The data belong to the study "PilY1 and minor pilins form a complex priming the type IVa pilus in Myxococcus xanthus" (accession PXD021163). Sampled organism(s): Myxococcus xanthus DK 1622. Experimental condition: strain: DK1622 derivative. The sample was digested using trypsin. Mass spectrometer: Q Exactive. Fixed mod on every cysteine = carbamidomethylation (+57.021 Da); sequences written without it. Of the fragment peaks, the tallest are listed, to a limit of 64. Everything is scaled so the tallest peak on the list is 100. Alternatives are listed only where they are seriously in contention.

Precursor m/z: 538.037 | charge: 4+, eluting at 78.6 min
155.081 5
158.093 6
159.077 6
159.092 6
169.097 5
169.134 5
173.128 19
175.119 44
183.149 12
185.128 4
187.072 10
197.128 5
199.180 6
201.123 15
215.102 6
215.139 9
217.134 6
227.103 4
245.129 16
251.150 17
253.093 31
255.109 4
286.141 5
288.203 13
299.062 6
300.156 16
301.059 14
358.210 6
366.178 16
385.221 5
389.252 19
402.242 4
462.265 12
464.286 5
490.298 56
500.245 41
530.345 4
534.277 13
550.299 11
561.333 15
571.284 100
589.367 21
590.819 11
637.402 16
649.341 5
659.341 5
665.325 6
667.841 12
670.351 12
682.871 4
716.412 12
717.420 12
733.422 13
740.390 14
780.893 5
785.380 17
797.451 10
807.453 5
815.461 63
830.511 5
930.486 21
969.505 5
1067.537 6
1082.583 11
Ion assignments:
- 158.093: y(1)-NH3
- 159.077: int N[+0.9840]A-CO
- 173.128: int VT-CO
- 175.119: y(1)
- 185.128: int AL
- 187.072: int N[+0.9840]A
- 197.128: int TL-H2O
- 201.123: int VT
- 215.102: int VD
- 215.139: int TL
- 227.103: int PE
- 251.150: int LH
- 253.093: int HD
- 255.109: b(2)-NH3
- 286.141: b(5) 2+
- 288.203: y(2)
- 300.156: int LN[+0.9840]A
- 366.178: int LHD
- 385.221: b(3)
- 389.252: y(3)
- 490.298: y(4)
- 500.245: b(4)
- 534.277: y(9) 2+
- 571.284: b(5)
- 589.367: y(5)
- 590.819: y(10) 2+
- 667.841: b(12) 2+
- 670.351: b(6)
- 682.871: y(12) 2+
- 740.390: y(13) 2+
- 780.893: b(14) 2+
- 785.380: b(7)
- 797.451: y(7)-H2O
- 815.461: y(7)
- 930.486: y(8)
- 969.505: b(9)
- 1067.537: y(9)
- 1082.583: b(10)
Ranking:
#1 DRLN[+0.9840]AVDALLHDPEVTTLR (almost certain)
Calculated mass: 2148.1175 Da
Explained intensity: 76%
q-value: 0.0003
Source protein: arsenite-transporting ATPase (MXAN_4294, Q1D4F4)
Position in protein: 189-207
Observed mass: 2148.119 Da